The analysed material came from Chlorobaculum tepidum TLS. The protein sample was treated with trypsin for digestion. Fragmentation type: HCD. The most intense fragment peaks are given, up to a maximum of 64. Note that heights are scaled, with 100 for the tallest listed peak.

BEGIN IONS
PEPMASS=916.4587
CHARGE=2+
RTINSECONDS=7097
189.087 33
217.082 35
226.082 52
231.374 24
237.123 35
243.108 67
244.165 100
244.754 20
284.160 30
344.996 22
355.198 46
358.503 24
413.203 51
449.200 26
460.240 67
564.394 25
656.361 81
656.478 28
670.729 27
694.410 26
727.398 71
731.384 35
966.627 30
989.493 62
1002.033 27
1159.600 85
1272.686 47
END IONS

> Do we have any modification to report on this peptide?
Nope.

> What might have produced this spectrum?
1) TSENQIGLFDAPVSEPK - secure, 99%

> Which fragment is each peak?
y2 at 244.165 | y11 at 1159.600 | y6 at 656.361 | y7 at 727.398 | y4 at 460.240 | internal NQ at 243.108 | y9 at 989.493 | y8-NH3++ at 413.203 | y12 at 1272.686 | y3-H2O at 355.198 | internal SE at 217.082 | b2 at 189.087 | internal PVS at 284.160

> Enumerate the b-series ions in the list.
b2.